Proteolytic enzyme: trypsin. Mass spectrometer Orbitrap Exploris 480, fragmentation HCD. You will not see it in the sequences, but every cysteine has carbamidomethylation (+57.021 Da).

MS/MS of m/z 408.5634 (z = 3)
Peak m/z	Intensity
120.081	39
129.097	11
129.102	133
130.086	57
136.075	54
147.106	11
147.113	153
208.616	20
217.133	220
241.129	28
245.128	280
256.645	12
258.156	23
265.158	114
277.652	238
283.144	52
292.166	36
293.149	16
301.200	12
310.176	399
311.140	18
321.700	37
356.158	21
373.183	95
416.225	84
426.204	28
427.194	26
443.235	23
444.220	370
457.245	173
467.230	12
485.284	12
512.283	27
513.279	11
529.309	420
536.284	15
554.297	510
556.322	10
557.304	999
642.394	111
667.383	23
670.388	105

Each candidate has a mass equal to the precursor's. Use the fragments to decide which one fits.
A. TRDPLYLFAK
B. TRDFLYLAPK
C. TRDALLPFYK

Best fit: C

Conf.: high
Identified fragments:
147.113,y1
310.176,y2
457.245,y3
554.297,y4
277.652,y4(2+)
667.383,y5
258.156,b2
373.183,b3
444.220,b4
557.304,b5
670.388,b6
129.102,y1-18
130.086,y1-17
292.166,y2-18
293.149,y2-17
536.284,y4-18
241.129,b2-17
356.158,b3-17
427.194,b4-17
416.225,a4
529.309,a5
642.394,a6
217.133,internal-PF-28
245.128,internal-PF
283.144,internal-FY-28
311.140,internal-FY
120.081,immonium F
136.075,immonium Y